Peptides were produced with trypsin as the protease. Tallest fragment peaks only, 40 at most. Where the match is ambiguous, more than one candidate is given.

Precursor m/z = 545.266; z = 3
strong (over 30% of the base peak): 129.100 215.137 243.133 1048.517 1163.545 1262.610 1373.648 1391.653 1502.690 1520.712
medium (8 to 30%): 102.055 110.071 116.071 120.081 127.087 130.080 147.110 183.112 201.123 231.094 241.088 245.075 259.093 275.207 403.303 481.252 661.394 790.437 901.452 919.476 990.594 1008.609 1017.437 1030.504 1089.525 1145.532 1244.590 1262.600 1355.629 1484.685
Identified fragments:
147.110,y1 +K
275.207,y2 +K
403.303,y3 +K
661.394,y5 +EE
790.437,y6 +E
919.476,y7 +E
1048.517,y8 +E
1163.545,y9 +D
1262.610,y10 +V
1391.653,y11 +E
1520.712,y12 +E
243.133,b2 +LE
901.452,y7-H2O
1030.504,y8-H2O
1145.532,y9-H2O
1244.590,y10-H2O
1373.648,y11-H2O
1502.690,y12-H2O
215.137,a2
245.075,int(DE)
259.093,int(EE)
102.055,imm E
What it could be:
* LEEVDEEEEEKKK - firm, 99%
Mods: none | Calculated monoisotopic mass: 1632.7730 Da | Share of listed intensity explained: 71% | Bond coverage: 11 of 12 | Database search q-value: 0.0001